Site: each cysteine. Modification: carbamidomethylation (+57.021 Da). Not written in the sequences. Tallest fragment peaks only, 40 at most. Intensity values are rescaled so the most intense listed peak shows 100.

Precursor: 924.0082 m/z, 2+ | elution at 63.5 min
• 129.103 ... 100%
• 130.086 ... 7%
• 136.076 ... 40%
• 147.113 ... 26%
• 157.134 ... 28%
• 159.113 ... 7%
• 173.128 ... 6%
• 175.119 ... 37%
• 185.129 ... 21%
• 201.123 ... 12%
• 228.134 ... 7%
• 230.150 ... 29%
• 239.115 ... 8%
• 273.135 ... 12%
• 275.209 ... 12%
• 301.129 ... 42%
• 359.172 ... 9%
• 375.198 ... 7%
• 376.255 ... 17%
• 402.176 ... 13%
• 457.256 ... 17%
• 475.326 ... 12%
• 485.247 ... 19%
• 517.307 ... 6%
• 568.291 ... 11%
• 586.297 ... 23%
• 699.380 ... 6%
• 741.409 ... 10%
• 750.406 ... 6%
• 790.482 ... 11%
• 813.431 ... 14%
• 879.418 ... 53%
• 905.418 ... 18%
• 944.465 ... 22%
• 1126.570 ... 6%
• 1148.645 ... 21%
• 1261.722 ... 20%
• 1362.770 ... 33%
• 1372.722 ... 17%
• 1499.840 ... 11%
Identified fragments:
147.113: y1 +K
275.209: y2 +K
376.255: y3 +T
475.326: y4 +V
790.482: y7 +SLD
1148.645: y10 +NML
1261.722: y11 +L
1362.770: y12 +T
1499.840: y13 +H
750.406: y13++
185.129: b2 +AI
485.247: b4 +YH
586.297: b5 +T
699.380: b6 +L
813.431: b7 +N
944.465: b8 +M
129.103: y1-H2O
130.086: y1-NH3
741.409: y13-H2O++
568.291: b5-H2O
1126.570: b10-H2O
157.134: a2
457.256: a4
173.128: LS-CO internal
201.123: LS internal
228.134: LN internal
230.150: TK internal
239.115: HT internal
273.135: YH-CO internal
301.129: YH internal
359.172: LNM internal
402.176: YHT internal
136.076: imm. Y
Putative peptide: AIYHTLNMLSLDVTKK
Match probability: 99%
PTMs: none | Mass error: -0.2 ppm | Observed mass: 1846.002 Da

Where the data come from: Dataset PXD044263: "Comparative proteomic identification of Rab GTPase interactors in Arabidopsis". The sample was obtained from Arabidopsis thaliana. Conditions of this sample: strain: Col-0; material: roots; treatment: naphthyl acetic acid; dose: 5 µM; time: 3 days after treatment (17 days growth); medium: 0.3x Murashige and Skoog, 1% sucrose, liquid; extract: anti-GFP co-immunoprecipitation of crosslinked microsomes. Cleaved with trypsin. Source instrument: Q Exactive.